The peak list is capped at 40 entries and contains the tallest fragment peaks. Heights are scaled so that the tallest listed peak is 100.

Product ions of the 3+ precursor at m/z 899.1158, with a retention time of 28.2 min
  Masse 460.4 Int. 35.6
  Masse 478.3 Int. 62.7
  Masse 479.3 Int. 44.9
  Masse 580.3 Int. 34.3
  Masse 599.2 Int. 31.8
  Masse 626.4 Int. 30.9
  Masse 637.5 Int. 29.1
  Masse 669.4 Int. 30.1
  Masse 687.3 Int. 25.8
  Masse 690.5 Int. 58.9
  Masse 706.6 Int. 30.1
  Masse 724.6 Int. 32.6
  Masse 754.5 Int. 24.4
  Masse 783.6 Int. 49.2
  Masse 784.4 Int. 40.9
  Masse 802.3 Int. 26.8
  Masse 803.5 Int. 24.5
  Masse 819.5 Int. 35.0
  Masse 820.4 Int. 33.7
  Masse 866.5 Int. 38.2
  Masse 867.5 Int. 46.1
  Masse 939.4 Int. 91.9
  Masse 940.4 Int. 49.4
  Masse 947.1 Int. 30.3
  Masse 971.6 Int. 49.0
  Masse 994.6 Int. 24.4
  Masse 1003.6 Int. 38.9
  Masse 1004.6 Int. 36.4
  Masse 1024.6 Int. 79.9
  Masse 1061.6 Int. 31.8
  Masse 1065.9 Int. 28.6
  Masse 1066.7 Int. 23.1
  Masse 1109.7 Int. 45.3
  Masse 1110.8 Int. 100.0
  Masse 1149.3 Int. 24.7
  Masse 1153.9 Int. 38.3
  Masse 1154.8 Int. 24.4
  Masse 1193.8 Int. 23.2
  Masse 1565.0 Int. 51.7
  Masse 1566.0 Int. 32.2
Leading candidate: ISYNPDEPSKPSNIESATK(cam)NYKR
Posterior probability: 20%
Other contenders: ISYNPDEPSKPSNIESATKNYK(cam)R 15%; something unlisted 65%
Localization is not certain.
Measured neutral mass: 2694.326 Da
Assignments for the leading candidate:
460.4: b4-H2O
478.3: b4
580.3: y4
690.5: b6
802.3: b7-NH3
819.5: b7
866.5: y6
939.4: y16++
994.6: y17-H2O++
1003.6: b9 or y17++
1024.6: y8
1109.7: y19++
1153.9: y9
1154.8: y9 isotope
1565.0: y13
1566.0: y13 isotope

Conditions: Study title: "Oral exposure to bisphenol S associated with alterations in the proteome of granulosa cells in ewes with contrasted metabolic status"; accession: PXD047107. The sample under study is from Ovis aries. enzyme=trypsin. MS/MS acquired on LTQ Orbitrap Velos. Fragment masses are of low resolution, good to about 0.5 m/z.